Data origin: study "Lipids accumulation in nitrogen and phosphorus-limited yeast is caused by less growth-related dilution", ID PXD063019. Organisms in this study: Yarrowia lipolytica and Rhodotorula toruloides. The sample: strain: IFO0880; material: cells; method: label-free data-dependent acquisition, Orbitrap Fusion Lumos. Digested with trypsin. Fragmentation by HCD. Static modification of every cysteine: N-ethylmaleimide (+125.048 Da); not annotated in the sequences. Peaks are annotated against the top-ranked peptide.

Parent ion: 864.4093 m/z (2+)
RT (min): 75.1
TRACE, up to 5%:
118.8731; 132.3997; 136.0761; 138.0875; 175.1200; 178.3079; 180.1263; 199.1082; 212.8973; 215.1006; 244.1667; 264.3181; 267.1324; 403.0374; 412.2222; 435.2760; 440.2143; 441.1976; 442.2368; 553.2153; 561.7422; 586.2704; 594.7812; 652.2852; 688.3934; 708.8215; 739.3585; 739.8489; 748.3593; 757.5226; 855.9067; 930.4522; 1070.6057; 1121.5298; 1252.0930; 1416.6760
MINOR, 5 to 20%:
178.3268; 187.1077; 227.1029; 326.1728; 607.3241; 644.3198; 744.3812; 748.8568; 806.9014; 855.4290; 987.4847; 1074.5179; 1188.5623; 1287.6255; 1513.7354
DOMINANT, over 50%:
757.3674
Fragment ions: 175.1200 [y1] | 187.1077 [a2] | 199.1082 [int. PE-CO] | 215.1006 [b2] | 227.1029 [int. PE] | 326.1728 [int. VPE] | 435.2760 [y3] | 440.2143 [int. PEVN] | 441.1976 [b4] | 586.2704 [y10-NH3++] | 594.7812 [y10++] | 607.3241 [y5] | 644.3198 [y11++] | 744.3812 [y6] | 748.3593 [y13-H2O++] | 748.8568 [y13-NH3++] | 757.3674 [y13++] | 806.9014 [y14++] | 855.9067 [prec-NH3++] | 987.4847 [y8] | 1074.5179 [y9] | 1188.5623 [y10] | 1287.6255 [y11] | 1416.6760 [y12] | 1513.7354 [y13]
Interpretation: DVPEVNSGWHGDFIR
Posterior probability: 99%
Chemical formula: C77H110N22O24
Error: -1.3 ppm
Intensity explained: 78%
Bonds covered: 11 of 14
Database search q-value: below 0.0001
Peptide ends: one end was not made by the enzyme
Order not fixed by the main ion series: G8-W9, G11-D12, F13-I14